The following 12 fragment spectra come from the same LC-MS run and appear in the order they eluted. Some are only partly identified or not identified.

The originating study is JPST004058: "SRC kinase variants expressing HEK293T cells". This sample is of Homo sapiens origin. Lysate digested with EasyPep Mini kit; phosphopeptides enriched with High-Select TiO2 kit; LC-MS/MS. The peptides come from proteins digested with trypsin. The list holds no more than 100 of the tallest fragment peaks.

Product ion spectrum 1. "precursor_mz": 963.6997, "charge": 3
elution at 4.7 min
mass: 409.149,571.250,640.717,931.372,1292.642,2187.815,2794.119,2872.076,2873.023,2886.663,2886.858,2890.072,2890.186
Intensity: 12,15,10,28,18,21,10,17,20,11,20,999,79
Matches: {"GSGGGQGSNGQGSSSHSSGGNQC(+57.02)SGEGQGS(+79.97)R": 0.15, "GSGGGQGSNGQGSSSHSSGGNQC(+57.02)S(+79.97)GEGQGSR": 0.15, "GSGGGQGSNGQGSSSHSS(+79.97)GGNQC(+57.02)SGEGQGSR": 0.05, "GSGGGQGSNGQGSSSHS(+79.97)SGGNQC(+57.02)SGEGQGSR": 0.05, "another sequence or form": 0.60}
Same sequence; the site is what is uncertain.
Annotation, taking the likeliest candidate: y22 at 2187.815

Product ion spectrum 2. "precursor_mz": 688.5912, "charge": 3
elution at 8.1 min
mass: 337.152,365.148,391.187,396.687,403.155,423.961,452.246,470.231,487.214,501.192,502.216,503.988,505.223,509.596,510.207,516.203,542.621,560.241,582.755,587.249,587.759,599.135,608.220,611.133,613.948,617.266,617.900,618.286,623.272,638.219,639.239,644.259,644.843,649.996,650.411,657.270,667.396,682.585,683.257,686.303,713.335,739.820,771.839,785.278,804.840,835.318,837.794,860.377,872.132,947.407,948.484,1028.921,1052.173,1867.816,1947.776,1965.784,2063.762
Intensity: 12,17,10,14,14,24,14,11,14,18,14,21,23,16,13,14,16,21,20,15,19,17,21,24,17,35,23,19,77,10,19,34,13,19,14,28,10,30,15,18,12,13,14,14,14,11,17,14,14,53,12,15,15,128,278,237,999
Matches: {"RPESS(+79.97)SS(+79.97)PESSSGHTEDK": 0.40, "RPESSS(+79.97)S(+79.97)PESSSGHTEDK": 0.35, "RPESS(+79.97)S(+79.97)SPESSSGHTEDK": 0.10, "another sequence or form": 0.15}
Same sequence; the site is what is uncertain.
Annotation, taking the likeliest candidate: p at 2063.762, y9 at 947.407, p-H2O(3+) at 682.585, y6 at 686.303, y11(2+) at 587.249, y8 at 860.377, b4 at 470.231, y3 at 391.187

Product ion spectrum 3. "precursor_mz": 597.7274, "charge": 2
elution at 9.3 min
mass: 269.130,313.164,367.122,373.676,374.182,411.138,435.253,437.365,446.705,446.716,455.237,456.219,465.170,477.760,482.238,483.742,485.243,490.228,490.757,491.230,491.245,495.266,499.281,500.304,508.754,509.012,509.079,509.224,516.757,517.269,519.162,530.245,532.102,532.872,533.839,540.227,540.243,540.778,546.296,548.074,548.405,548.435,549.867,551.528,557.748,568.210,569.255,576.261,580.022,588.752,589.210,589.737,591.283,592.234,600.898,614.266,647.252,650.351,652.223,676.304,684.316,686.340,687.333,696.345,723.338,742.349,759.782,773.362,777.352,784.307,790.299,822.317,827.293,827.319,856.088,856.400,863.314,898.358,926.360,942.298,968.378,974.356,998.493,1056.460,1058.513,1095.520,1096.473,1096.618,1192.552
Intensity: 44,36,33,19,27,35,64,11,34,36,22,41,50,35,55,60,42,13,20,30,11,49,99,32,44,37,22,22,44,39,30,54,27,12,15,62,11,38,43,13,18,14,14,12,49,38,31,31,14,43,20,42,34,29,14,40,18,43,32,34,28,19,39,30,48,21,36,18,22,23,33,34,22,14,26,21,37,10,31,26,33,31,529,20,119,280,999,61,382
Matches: {"RS(+79.97)SHGS(+79.97)FTR": 0.50, "RSS(+79.97)HGS(+79.97)FTR": 0.15, "RS(+79.97)SHGSFT(+79.97)R": 0.15, "RSS(+79.97)HGSFT(+79.97)R": 0.05}
Same sequence; the site is what is uncertain.
Annotation, taking the likeliest candidate: b3-H3PO4 at 313.164, b3 at 411.138, y6 at 784.307, p-NH3(2+) at 589.210, y6-H3PO4 at 686.340, y5 at 647.252, y7-H3PO4 at 773.362

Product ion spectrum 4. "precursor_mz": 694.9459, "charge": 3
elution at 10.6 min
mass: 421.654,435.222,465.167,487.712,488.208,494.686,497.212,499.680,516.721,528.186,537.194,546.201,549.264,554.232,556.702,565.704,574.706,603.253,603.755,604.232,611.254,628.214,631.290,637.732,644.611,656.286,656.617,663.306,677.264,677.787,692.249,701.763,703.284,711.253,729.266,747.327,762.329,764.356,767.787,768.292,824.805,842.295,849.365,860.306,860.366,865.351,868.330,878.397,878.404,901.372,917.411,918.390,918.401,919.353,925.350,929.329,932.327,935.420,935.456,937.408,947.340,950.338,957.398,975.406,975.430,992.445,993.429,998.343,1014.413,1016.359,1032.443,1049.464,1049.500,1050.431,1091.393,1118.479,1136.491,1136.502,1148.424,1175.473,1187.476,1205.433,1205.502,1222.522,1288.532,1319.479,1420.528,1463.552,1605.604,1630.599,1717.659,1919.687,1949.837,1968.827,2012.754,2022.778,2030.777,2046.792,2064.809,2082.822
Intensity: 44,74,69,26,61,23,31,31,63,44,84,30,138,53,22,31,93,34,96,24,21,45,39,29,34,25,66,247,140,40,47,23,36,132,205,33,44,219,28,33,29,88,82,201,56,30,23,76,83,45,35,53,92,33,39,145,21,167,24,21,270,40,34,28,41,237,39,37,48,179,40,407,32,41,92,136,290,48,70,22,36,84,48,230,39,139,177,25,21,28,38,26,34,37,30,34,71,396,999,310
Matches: {"KMS(+79.97)GGSTMSSGGGNTNNSNSK": 0.90, "KMSGGS(+79.97)TMSSGGGNTNNSNSK": 0.10}
Same sequence; the site is what is uncertain.
Annotation, taking the likeliest candidate: y11 at 1049.464, p at 2082.822, y12 at 1136.491, b9 at 947.340, y6 at 663.306, y10 at 992.445, y7 at 764.356, b7 at 729.266, b8 at 860.306, b10-H2O at 1016.359, b15 at 1420.528, y9 at 935.420, b9-H2O at 929.329, b14 at 1319.479, y5 at 549.264, y12-H2O at 1118.479, b7-H2O at 711.253, y13-NH3(2+) at 603.755, b12(2+) at 574.706, b11 at 1091.393, b8-H2O at 842.295, b11-H2O(2+) at 537.194, b13 at 1205.433, b9-H3PO4 at 849.365, y8 at 878.397, y4 at 435.222, b12 at 1148.424, b9-H2O(2+) at 465.167, y11-NH3(2+) at 516.721, y10-NH3(2+) at 488.208, b13-H3PO4(2+) at 554.232, y9-NH3 at 918.390, y13-H2O at 1205.502, b6 at 628.214, b8-H2O(2+) at 421.654, b8-H3PO4 at 762.329, b12-H3PO4 at 1050.431, y14(2+) at 677.787, y11-NH3 at 1032.443, b7-H3PO4 at 631.290, b11-H3PO4 at 993.429, b19(2+) at 925.350, y9-H2O at 917.411, b16(2+) 13C at 768.292, y7-NH3 at 747.327, b11-H3PO4(2+) at 497.212, b12-H2O(2+) at 565.704, b11(2+) at 546.201, b17(2+) at 824.805, b17-H2O at 1630.599, b16(2+) at 767.787, y10-NH3 at 975.406, b20-NH3 at 1919.687, y10-H2O(2+) at 487.712, b18(2+) at 868.330, b15-H2O(2+) at 701.763, b14-H3PO4(2+) at 611.254

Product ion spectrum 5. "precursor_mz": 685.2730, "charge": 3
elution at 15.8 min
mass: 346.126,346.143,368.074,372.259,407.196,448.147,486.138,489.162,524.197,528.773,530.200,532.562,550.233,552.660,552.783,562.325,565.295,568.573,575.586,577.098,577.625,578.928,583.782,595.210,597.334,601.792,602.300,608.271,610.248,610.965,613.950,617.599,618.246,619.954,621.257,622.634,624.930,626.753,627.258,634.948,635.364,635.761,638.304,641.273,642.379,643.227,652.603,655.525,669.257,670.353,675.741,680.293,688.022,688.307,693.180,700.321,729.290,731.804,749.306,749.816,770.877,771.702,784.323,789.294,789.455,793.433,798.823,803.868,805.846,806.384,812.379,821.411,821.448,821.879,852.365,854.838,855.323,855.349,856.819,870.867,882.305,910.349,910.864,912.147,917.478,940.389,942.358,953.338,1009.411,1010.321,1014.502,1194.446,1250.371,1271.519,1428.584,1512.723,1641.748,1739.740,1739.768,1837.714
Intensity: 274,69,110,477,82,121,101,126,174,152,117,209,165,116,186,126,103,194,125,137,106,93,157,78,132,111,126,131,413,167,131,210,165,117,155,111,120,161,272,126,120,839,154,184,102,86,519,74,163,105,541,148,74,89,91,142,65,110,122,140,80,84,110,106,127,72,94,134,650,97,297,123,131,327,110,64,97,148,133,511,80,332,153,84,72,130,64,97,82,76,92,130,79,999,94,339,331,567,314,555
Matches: {"SEEISESES(+79.97)EET(+79.97)NAPKK": 0.35, "SEEISES(+79.97)ESEET(+79.97)NAPKK": 0.25, "SEEISES(+79.97)ES(+79.97)EETNAPKK": 0.20, "another sequence or form": 0.20}
Same sequence; the site is what is uncertain.
Annotation, taking the likeliest candidate: y14-H3PO4(2+) at 805.846, y15-H3PO4 at 1739.740, y15 at 1837.714, p-H3PO4(3+) at 652.603, y3 at 372.259, y15-H2O(2+) at 910.349, b3 at 346.126, y11-H3PO4(2+) at 641.273, y15-NH3(2+) at 910.864, y13-H3PO4(2+) at 749.306, y13-H2O(2+) at 789.294, y14(2+) at 854.838

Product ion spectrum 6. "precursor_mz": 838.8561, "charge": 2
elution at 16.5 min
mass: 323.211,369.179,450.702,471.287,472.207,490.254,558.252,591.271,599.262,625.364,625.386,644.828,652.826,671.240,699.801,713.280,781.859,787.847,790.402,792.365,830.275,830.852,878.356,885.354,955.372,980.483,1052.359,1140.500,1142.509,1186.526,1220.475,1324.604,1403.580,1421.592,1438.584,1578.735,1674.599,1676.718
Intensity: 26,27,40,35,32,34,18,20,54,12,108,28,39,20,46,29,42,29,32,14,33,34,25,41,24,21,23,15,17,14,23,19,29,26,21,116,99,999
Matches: {"THSLC(+57.02)NGDS(+79.97)PGPVQK": 0.90}
Annotation: p at 1676.718, b5 at 599.262, b8 at 885.354, y4 at 471.287, y13-NH3 at 1421.592, b9 at 1052.359, y11-H2O at 1220.475, y13 at 1438.584, y10-H3PO4 at 980.483, y11-H3PO4 at 1140.500, y7 at 792.365, y6 at 625.364

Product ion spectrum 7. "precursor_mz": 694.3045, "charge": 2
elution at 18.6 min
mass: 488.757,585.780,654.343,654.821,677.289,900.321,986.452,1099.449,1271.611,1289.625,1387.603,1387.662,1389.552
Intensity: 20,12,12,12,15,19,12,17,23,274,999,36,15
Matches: {"FRGS(+79.97)QEDLEAR": 0.60, "another sequence or form": 0.40}
Annotation: p at 1387.603, b7 at 900.321, y9-H3PO4 at 986.452

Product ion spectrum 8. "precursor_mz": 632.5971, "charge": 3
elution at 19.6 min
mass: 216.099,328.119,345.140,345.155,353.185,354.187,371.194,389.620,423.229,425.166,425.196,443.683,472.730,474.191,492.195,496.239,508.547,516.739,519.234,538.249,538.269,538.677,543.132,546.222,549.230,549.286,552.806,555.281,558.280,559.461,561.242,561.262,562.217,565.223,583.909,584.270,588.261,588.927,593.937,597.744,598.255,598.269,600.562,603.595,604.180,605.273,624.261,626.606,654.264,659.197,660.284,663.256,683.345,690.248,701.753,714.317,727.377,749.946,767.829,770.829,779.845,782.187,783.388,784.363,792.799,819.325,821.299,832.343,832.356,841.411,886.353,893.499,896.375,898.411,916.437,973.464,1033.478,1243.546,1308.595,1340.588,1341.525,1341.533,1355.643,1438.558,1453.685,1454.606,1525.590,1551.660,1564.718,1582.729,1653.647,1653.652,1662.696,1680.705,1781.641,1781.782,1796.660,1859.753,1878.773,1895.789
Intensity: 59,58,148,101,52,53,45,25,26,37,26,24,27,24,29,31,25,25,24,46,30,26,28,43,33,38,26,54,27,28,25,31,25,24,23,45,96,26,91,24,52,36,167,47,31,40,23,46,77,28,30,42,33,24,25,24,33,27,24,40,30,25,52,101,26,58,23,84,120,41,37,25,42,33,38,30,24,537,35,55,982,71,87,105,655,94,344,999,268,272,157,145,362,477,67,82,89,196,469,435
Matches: {"SQEPIPDDQKVS(+79.97)DDDK": 0.90}
Annotation: y13 at 1551.660, y11 at 1341.525, y13-H3PO4 at 1453.685, y11-H3PO4 at 1243.546, y14 at 1680.705, p at 1895.789, y14-H2O at 1662.696, y14-H3PO4 at 1582.729, b3 at 345.140, y12 at 1454.606, y14-NH3(2+) at 832.343, b2 at 216.099, b3-NH3 at 328.119, b5 at 555.281, y15(3+) at 603.595, p-H2O(3+) at 626.606, b5-NH3 at 538.249, int. PDDQK at 584.270, y15-NH3(2+) at 896.375, y8-H3PO4 at 916.437, b4-NH3 at 425.166, y7 at 886.353, b10-NH3(2+) at 561.262, y6-H3PO4 at 660.284, y4 at 492.195, y5 at 659.197, y4-H2O at 474.191, y13-NH3(2+) at 767.829, y7(2+) at 443.683, y9(2+) at 565.223

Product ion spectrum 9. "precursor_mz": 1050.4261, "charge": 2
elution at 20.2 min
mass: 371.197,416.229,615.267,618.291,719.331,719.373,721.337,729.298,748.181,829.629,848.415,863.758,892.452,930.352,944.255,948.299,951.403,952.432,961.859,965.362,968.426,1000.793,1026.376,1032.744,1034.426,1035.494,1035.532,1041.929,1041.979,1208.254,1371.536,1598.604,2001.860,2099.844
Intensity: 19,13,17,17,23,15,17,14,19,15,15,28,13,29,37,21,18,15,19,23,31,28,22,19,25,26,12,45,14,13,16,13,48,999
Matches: {"AVAEEDNGS(+79.97)IGEETDSSPGR": 0.90}
Annotation: p at 2099.844, p-NH3(2+) at 1041.929, b10-H3PO4 at 968.426, y10 at 1034.426, y7 at 719.331, y18(2+) at 965.362, b4 at 371.197, b6 at 615.267, y6 at 618.291, y13 at 1371.536, b7 at 729.298, y4 at 416.229

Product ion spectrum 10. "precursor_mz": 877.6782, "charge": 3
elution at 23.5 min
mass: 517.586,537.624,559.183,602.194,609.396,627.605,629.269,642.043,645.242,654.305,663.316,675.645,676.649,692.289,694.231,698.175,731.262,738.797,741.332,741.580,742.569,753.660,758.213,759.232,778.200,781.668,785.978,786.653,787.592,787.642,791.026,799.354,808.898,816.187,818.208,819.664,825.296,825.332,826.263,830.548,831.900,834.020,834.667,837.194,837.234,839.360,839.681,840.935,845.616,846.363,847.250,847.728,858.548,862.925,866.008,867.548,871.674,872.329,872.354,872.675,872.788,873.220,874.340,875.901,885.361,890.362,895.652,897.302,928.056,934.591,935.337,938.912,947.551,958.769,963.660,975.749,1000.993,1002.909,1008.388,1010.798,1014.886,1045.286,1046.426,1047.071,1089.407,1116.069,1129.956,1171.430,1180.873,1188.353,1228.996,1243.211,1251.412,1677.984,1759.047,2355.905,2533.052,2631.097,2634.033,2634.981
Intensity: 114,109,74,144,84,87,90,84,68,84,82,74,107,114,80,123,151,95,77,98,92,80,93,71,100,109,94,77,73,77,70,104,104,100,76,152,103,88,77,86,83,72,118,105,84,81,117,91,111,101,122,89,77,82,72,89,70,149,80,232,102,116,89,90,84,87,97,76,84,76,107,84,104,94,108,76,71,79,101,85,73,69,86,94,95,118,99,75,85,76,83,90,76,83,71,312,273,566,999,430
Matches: {"SST(+79.97)PSSPTGTS(+79.97)SSDSGGHHIGWGER": 0.10, "S(+79.97)STPSSPTGTS(+79.97)SSDSGGHHIGWGER": 0.05, "SSTPS(+79.97)SPTGTS(+79.97)SSDSGGHHIGWGER": 0.05, "SSTPS(+79.97)S(+79.97)PTGTSSSDSGGHHIGWGER": 0.05, "another sequence or form": 0.75}
Same sequence; the site is what is uncertain.
Annotation, taking the likeliest candidate: b8 at 825.296, y22-NH3(2+) at 1129.956, y20(2+) at 1046.426, y12(2+) at 654.305, y23(2+) at 1228.996, y19(2+) at 1002.909, y14(2+) at 741.332, p-H2O(3+) at 871.674

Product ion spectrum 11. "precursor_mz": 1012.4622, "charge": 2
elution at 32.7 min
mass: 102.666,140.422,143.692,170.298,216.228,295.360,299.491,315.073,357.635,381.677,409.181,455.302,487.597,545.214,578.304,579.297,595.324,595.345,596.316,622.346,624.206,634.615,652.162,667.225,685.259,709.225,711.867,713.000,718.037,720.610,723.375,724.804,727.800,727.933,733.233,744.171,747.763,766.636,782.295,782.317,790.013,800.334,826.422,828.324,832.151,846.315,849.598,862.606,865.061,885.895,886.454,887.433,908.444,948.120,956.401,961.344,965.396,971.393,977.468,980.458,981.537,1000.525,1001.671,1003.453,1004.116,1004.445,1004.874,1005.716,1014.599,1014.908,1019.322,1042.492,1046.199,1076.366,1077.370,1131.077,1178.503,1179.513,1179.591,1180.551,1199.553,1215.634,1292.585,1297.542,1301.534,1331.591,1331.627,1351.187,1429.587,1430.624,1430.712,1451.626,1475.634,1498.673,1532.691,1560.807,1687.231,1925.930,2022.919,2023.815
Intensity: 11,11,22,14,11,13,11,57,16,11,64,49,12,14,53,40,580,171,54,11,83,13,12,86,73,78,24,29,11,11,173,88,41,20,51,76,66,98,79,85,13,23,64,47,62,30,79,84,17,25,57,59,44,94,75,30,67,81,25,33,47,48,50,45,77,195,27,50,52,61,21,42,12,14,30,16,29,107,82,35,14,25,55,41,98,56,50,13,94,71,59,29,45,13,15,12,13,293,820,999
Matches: {"ASQSAGDINT(+79.97)IYQPPEPR": 0.50, "ASQS(+79.97)AGDINTIYQPPEPR": 0.10, "another sequence or form": 0.40}
Same sequence; the site is what is uncertain.
Annotation, taking the likeliest candidate: y5 at 595.324, y6 at 723.375, b12 at 1301.534, b13 at 1429.587, y7 at 886.454, y5-NH3 at 578.304, b13-H3PO4 at 1331.627, p-H2O(2+) at 1003.453, y9 at 1180.551

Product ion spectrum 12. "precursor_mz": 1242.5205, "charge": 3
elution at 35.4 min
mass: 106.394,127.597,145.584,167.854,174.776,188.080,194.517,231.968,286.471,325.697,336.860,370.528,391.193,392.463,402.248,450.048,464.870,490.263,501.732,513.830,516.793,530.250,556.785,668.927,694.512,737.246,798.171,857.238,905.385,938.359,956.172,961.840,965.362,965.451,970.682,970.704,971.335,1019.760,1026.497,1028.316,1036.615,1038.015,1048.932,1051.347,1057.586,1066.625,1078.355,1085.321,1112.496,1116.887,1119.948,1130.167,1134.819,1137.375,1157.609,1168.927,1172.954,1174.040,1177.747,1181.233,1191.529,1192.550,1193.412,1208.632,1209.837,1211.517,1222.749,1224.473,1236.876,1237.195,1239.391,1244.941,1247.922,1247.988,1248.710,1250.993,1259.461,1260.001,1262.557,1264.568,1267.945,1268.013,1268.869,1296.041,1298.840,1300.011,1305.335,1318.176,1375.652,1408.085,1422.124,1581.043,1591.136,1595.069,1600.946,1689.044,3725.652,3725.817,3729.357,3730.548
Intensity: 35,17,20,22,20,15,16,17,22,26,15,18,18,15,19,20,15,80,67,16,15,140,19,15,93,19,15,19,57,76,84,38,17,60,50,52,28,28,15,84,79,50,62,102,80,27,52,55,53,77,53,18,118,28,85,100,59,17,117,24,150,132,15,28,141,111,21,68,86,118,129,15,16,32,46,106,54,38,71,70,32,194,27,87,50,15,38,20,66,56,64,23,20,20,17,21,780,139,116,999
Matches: {"ESIAESKS(+79.97)PEM(+15.99)SMQEDC(+57.02)ISDIAPMQTDEQTNK": 0.35, "ESIAES(+79.97)KSPEMSM(+15.99)QEDC(+57.02)ISDIAPMQTDEQTNK": 0.05, "ESIAES(+79.97)KSPEM(+15.99)SMQEDC(+57.02)ISDIAPMQTDEQTNK": 0.05, "ESIAESKSPEM(+15.99)S(+79.97)MQEDC(+57.02)ISDIAPMQTDEQTNK": 0.05, "another sequence or form": 0.50}
Same sequence; the site is what is uncertain.
Annotation, taking the likeliest candidate: b22(2+) at 1268.013, y10 at 1191.529, p-H3PO4(3+) at 1209.837, b5 at 530.250, y4 at 490.263, b16(2+) at 938.359, y11 at 1262.557, y12 at 1375.652